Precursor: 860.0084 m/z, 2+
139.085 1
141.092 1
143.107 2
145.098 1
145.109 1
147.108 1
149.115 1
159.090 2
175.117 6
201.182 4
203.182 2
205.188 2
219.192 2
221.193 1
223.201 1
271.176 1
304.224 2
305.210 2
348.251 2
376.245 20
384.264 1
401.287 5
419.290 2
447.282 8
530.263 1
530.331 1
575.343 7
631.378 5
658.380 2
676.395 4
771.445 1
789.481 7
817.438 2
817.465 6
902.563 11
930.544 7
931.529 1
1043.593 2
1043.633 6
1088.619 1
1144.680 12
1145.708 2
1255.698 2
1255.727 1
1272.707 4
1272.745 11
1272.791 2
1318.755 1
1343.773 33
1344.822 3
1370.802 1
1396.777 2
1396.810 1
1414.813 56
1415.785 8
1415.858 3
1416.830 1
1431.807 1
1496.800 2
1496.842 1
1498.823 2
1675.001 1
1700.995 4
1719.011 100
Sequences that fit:
* [+304.2054]-AAQTLLWTELIR (99%)
Error: -0.6 ppm; Matched intensity: 81%; Backbone bonds with an ion: 11 of 11; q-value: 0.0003; Precursor neutral mass: 1718.002 Da; Order taken from the database: none
Peak identities:
* 159.090 = imm(W)
* 175.117 = y1
* 271.176 = y2-NH3
* 348.251 = a1
* 376.245 = b1
* 384.264 = y3-NH3
* 401.287 = y3
* 419.290 = a2
* 447.282 = b2
* 530.263 = int(LWTE)
* 530.331 = y4
* 575.343 = b3
* 631.378 = y5
* 658.380 = b4-H2O
* 676.395 = b4
* 789.481 = b5
* 817.465 = y6
* 902.563 = b6
* 930.544 = y7
* 1043.633 = y8
* 1088.619 = b7
* 1144.680 = y9
* 1255.698 = y10-NH3
* 1272.745 = y10
* 1318.755 = b9
* 1343.773 = y11
* 1414.813 = b10-NH3
* 1431.807 = b10
* 1719.011 = p

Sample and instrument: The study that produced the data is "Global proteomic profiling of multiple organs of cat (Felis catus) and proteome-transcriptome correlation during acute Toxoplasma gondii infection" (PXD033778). Sample from Felis catus. Recorded for this sample: time: 7 days post-infection. Peptides were produced with trypsin as the protease. Acquisition instrument: TripleTOF 5600.